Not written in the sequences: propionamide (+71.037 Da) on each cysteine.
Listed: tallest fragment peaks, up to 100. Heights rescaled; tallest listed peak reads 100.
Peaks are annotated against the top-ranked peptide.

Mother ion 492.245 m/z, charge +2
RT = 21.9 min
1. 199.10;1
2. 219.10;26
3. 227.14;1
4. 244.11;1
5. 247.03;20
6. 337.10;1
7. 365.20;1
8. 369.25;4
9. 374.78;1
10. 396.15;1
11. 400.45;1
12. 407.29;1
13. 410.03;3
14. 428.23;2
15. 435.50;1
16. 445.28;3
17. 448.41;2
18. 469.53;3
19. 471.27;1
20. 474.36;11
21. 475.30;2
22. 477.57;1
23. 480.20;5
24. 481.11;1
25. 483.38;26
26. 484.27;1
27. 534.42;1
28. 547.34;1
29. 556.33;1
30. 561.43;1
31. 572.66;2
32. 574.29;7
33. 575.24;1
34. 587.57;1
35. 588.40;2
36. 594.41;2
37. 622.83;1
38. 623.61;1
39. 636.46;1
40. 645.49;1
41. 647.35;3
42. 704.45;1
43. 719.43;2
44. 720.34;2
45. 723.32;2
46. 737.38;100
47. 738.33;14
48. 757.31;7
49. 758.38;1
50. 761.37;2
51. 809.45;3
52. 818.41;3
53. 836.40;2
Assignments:
m/z 445.28: y(4)
m/z 574.29: y(5) +E
m/z 737.38: y(6) +Y
m/z 369.25: y(6)^2+
m/z 247.03: b(2) +FV
m/z 818.41: y(7)-H2O
m/z 723.32: b(6)-NH3
m/z 219.10: a(2)
m/z 809.45: a(7)
m/z 483.38: parent-H2O^2+
m/z 575.24: y(5) iso1
m/z 738.33: y(6) iso1
Candidate: FVYENSPK [very high]
Mods: none | Calculated mass: 982.4760 Da | Cleavages seen: 3 of 7 | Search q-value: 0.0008 | Neutral mass: 982.475 Da

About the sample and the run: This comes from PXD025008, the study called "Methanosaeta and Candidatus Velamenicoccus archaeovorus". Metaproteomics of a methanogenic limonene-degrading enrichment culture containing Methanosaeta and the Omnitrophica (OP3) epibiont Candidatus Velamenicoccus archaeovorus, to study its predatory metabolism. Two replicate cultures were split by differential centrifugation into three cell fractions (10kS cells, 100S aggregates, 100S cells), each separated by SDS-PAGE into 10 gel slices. Proteolysis: trypsin. Peptides were fragmented with CID and the spectra were recorded on LTQ Orbitrap Velos. Fragments were measured at unit resolution, so match them within 0.5 m/z.